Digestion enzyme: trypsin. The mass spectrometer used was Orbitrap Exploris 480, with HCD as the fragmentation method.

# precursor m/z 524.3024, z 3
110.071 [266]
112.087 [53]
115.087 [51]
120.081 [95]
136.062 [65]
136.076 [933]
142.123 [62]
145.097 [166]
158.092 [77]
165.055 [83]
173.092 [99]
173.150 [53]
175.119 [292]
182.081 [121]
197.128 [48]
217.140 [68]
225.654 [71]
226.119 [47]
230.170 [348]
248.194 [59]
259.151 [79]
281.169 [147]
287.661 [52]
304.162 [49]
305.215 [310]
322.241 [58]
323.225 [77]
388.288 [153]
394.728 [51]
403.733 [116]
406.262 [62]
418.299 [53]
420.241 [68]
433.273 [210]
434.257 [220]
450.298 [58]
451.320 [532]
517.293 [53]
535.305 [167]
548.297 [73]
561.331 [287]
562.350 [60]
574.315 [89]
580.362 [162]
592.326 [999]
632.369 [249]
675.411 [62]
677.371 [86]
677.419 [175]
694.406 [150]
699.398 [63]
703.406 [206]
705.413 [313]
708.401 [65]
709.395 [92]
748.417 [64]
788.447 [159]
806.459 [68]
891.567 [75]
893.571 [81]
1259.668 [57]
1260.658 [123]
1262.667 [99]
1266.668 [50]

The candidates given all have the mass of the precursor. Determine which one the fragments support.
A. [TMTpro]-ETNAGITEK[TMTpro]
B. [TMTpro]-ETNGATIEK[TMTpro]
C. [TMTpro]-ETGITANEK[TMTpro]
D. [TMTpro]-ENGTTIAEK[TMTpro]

Best fit: C
Series b and y, matched ions: 4 for A, 5 for B, 8 for C and 5 for D.

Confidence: almost certain
Matched peaks:
b3 592.326
y1 451.320
b4 705.413
tag ion 305.215
b1 434.257
a4 677.419
b2 535.305
y2 580.362
b5-H2O 788.447
y3 694.406
b3-H2O 574.315
b5 806.459
y4-NH3 748.417
a1 406.262
y2-H2O 562.350
b2-H2O 517.293